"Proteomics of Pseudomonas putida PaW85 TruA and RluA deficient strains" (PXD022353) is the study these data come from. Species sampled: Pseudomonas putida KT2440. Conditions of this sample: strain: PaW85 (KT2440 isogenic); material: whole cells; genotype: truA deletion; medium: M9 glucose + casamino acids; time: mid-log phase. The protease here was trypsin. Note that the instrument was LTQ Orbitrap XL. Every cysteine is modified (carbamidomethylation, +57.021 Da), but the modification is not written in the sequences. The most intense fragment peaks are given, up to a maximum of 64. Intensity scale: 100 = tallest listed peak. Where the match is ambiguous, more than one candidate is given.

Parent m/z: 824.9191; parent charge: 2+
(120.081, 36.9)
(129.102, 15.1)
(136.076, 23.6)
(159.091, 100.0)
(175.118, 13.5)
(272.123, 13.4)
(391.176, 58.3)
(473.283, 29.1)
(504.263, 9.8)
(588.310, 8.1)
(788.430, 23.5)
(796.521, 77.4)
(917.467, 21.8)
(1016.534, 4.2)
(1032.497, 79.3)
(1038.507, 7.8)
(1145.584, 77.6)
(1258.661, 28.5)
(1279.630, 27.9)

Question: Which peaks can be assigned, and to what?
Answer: 175.12 (y1), 473.28 (y5), 588.31 (y6), 788.43 (y8), 917.47 (y9), 1032.50 (y10), 1145.58 (y11), 1258.66 (y12), 391.18 (b3), 504.26 (b4), 120.08 (Imm-F), 159.09 (Imm-W)

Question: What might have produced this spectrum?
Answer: FGWLLDESIDGALGR 99%

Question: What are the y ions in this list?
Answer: y1, y5, y6, y8, y9, y10, y11 and y12.

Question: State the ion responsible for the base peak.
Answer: For m/z 159.091, the assignment is Imm-W: the immonium ion of tryptophan.

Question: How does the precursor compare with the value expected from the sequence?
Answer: Against the calculated m/z of 824.9201, the error is -1.2 ppm.